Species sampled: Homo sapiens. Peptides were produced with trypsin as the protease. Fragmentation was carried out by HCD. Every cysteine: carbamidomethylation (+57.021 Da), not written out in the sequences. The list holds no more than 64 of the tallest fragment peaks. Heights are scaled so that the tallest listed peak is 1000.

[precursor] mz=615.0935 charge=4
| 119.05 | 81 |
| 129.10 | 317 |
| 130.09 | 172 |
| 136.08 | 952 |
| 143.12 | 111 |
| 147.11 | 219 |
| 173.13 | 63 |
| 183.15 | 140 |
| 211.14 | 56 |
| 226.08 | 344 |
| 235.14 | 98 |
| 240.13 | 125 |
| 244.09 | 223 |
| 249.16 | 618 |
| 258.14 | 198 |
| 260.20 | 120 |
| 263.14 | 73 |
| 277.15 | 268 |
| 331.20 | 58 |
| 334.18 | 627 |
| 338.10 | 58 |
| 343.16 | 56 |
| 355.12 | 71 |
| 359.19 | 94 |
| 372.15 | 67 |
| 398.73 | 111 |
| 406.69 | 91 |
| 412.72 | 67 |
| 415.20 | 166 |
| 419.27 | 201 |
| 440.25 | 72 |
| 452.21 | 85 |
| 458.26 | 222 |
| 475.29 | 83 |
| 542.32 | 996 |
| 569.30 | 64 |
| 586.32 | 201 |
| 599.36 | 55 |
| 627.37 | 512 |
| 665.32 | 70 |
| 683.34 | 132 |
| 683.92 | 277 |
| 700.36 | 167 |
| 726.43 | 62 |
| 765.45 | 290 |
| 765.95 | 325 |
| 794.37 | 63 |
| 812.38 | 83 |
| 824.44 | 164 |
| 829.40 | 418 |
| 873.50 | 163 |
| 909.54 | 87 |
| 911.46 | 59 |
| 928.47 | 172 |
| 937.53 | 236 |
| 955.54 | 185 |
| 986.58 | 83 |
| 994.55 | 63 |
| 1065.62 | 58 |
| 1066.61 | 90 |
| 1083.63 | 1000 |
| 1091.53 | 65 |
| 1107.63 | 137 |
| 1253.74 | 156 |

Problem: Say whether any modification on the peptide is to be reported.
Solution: No.

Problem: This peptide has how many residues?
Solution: It has 20 residues.

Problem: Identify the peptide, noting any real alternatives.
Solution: KETVQNEVYLGLPIFRFYIK
Est. probability: 99%

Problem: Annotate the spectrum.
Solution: y1 at 147.11 | y2 at 260.20 | y5 at 726.43 | y6 at 873.50 | y7 at 986.58 | y8 at 1083.63 | y8++ at 542.32 | y10 at 1253.74 | y10++ at 627.37 | y11++ at 683.92 | y12++ at 765.45 | b2 at 258.14 | b3 at 359.19 | b4 at 458.26 | b5 at 586.32 | b6 at 700.36 | b7 at 829.40 | b7++ at 415.20 | b8 at 928.47 | b9 at 1091.53 | y1-H2O at 129.10 | y1-NH3 at 130.09 | y4-NH3++ at 277.15 | y8-NH3 at 1066.61 | b2-H2O at 240.13 | b4-H2O at 440.25 | b5-NH3 at 569.30 | b6-NH3 at 683.34 | b7-NH3 at 812.38 | b7-NH3++ at 406.69 | a3 at 331.20 | LP-CO internal at 183.15 | LP internal at 211.14 | NE-H2O internal at 226.08 | VY-CO internal at 235.14 | NE internal at 244.09 | VY internal at 263.14 | YLG internal at 334.18 | NEV internal at 343.16 | QNE internal at 372.15 | PIFRFY internal at 824.44 | Imm-Y at 136.08 | y12++ isotope at 765.95

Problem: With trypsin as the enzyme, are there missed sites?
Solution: 2 left uncut: after K1 and R16.

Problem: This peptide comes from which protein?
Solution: Splicing factor YJU2 (YJU2, Q9BW85), residues 60 to 79.

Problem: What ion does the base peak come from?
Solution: The ion at m/z 1083.63 is y8, corresponding to the last 8 residues (PIFRFYIK), charge 1+.

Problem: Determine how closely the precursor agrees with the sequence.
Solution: Using the theoretical m/z of 615.0940, one obtains an error of -0.8 ppm.